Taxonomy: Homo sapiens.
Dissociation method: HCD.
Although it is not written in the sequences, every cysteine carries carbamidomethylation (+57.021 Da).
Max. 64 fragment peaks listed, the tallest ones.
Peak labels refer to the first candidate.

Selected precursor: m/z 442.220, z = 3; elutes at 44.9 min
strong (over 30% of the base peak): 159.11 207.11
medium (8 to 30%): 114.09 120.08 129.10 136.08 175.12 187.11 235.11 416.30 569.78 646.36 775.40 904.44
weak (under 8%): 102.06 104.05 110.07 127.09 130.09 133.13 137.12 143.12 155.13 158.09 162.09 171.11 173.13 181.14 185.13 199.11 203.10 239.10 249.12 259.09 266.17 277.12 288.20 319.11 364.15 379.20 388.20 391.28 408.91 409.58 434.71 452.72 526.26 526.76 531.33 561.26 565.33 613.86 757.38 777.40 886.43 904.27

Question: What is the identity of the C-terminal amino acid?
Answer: R (arginine).

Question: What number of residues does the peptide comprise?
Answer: A total of 11 residues.

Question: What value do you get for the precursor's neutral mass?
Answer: The expression (m/z − 1.00728) × 3 evaluates to 1323.638 Da.

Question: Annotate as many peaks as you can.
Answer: 102.06 is immonium E, 120.08 is immonium F, 158.09 is y1-NH3, 159.11 is a2, 175.12 is y1, 187.11 is b2, 207.11 is int SF-CO, 235.11 is int SF, 249.12 is int FE-CO, 259.09 is int EE, 266.17 is y4++, 277.12 is int FE, 288.20 is y2, 364.15 is int SFE, 379.20 is y6-H2O++, 388.20 is y6++, 416.30 is y3, 452.72 is y7++, 526.26 is y8++, 526.76 is y8++ 13C, 531.33 is y4, 561.26 is y9-NH3++, 569.78 is y9++, 646.36 is y5, 757.38 is y6-H2O, 775.40 is y6, 886.43 is y7-H2O, 904.44 is y7

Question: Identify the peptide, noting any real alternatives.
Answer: SVSFEEDDKIR
Estimated probability: 99%

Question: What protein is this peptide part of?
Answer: Transmembrane 9 superfamily member 2 (TM9SF2, Q99805), residues 272 to 282.

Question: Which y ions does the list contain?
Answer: y1, y2, y3, y4, y5, y6, y7, y8 and y9.